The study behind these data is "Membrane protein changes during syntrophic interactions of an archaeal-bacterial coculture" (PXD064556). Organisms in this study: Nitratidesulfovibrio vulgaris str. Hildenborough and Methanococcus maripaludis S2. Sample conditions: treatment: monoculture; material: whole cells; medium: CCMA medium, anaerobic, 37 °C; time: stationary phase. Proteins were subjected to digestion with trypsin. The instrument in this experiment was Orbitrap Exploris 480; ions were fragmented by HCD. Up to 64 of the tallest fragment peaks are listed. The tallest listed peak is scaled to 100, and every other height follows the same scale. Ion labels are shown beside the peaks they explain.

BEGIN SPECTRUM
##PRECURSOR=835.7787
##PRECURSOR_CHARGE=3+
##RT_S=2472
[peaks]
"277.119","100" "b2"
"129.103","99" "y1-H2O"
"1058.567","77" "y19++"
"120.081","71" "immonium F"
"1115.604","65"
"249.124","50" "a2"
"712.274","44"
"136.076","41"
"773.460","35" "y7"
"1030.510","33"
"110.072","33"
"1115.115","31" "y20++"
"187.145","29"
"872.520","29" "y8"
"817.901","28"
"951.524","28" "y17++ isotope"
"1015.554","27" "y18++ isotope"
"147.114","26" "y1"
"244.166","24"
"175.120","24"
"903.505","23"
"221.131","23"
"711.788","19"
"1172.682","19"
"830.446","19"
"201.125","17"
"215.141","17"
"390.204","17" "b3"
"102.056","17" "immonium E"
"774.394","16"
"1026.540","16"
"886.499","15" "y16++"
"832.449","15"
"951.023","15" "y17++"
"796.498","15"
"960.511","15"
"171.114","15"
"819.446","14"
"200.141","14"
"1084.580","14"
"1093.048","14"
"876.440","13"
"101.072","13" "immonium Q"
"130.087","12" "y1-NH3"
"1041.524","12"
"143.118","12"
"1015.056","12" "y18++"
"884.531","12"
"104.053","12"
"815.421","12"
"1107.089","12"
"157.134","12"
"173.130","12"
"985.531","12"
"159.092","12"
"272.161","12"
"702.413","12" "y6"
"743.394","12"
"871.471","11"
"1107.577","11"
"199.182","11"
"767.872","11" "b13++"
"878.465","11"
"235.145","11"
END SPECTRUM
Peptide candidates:
* FEISQELEEKTAEVVANAEKIK (90%)
Mods: none; Formula: C110H181N27O39; Calculated mass: 2504.3010 Da; Mass error: +5.3 ppm; Share of listed intensity explained: 46%; Cleavages seen: 10 of 21; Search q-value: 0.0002; Protein match: Large ribosomal subunit protein eL8 (rpl7ae, P62426); Residues the ladder does not order: F1-E2, L7-E13, N17-I21